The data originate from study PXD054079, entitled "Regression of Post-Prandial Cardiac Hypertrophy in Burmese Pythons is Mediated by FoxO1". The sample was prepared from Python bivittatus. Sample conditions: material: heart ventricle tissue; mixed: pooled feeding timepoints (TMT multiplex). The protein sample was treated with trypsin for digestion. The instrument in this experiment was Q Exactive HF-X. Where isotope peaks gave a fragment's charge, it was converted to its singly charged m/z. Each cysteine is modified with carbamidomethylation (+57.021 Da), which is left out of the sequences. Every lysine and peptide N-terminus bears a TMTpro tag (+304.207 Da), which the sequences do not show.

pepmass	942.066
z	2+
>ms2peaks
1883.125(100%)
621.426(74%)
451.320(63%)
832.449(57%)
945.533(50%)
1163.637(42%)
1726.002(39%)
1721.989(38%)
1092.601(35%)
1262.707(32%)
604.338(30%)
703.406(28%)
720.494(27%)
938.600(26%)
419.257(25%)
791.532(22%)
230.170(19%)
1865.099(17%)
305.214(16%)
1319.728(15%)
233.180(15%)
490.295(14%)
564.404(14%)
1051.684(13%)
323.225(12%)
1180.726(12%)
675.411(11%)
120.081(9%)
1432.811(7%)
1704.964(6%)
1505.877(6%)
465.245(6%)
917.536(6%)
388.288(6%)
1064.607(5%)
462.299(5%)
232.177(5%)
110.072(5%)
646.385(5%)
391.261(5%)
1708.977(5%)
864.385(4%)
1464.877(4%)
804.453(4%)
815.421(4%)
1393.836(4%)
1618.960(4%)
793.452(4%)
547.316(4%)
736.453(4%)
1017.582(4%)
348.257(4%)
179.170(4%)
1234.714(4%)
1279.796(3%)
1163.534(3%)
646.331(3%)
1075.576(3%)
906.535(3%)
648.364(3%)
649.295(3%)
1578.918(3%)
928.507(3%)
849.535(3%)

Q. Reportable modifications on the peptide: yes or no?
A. No, nothing to report.

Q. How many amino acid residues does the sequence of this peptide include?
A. Number of residues: 12.

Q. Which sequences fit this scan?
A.
1) NANVEIFAVGIK	confident, 99%

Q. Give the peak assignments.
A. 451.320 -> y1 +K; 564.404 -> y2 +I; 621.426 -> y3 +G; 720.494 -> y4 +V; 791.532 -> y5 +A; 938.600 -> y6 +F; 1051.684 -> y7 +I; 1180.726 -> y8 +E; 1279.796 -> y9 +V; 1393.836 -> y10 +N; 1464.877 -> y11 +A; 419.257 -> b1 +N; 490.295 -> b2 +A; 604.338 -> b3 +N; 703.406 -> b4 +V; 832.449 -> b5 +E; 945.533 -> b6 +I; 1092.601 -> b7 +F; 1163.637 -> b8 +A; 1262.707 -> b9 +V; 1319.728 -> b10 +G; 1432.811 -> b11 +I; 815.421 -> b5-NH3; 928.507 -> b6-NH3; 1075.576 -> b7-NH3; 391.261 -> a1; 462.299 -> a2; 675.411 -> a4; 804.453 -> a5; 917.536 -> a6; 1064.607 -> a7; 1234.714 -> a9; 1883.125 -> parent; 120.081 -> F immonium; 305.214 -> tag ion

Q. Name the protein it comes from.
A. Collagen alpha-1(XII) chain (COL12A1, A0A9F2NBY7), residues 567 to 578.

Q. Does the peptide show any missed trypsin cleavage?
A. No missed sites.

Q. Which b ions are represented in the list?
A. b1, b2, b3, b4, b5, b6, b7, b8, b9, b10 and b11.

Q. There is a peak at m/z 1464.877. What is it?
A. The m/z 1464.877 peak is y11, meaning the last 11 residues (ANVEIFAVGIK), charge 1+.